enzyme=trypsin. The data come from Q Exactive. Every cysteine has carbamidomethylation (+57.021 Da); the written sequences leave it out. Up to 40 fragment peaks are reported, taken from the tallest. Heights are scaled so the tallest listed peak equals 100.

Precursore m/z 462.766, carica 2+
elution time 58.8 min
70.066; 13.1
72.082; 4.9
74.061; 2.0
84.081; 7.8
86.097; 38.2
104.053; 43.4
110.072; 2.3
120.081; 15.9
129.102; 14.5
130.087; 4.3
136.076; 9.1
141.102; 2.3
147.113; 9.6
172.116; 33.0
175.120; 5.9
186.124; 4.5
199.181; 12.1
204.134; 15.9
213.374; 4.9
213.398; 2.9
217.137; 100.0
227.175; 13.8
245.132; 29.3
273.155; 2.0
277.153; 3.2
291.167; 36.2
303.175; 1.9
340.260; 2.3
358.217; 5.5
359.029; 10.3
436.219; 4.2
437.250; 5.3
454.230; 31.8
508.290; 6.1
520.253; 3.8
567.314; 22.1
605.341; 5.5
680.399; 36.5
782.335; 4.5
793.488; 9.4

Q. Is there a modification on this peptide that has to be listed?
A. No reportable modification.

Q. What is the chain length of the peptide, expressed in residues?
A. 8 residues in total.

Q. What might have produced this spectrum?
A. MLLLYSGK
Certainty: confident

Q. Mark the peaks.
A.
147.11 → y1
204.13 → y2
291.17 → y3
454.23 → y4
567.31 → y5
680.40 → y6
793.49 → y7
245.13 → b2
358.22 → b3
129.10 → y1-H2O
130.09 → y1-NH3
186.12 → y2-H2O
273.16 → y3-H2O
436.22 → y4-H2O
217.14 → a2
199.18 → internal LL-CO
227.18 → internal LL
277.15 → internal LY
340.26 → internal LLL
84.08 → imm(K-NH3)
86.10 → imm(L/I)
104.05 → imm(M)
136.08 → imm(Y)
Probable second peptide in the scan: DRTFFDPAVYR (3+), giving y1 175.12, y3 437.25, y4 508.29, b4 520.25, y5 605.34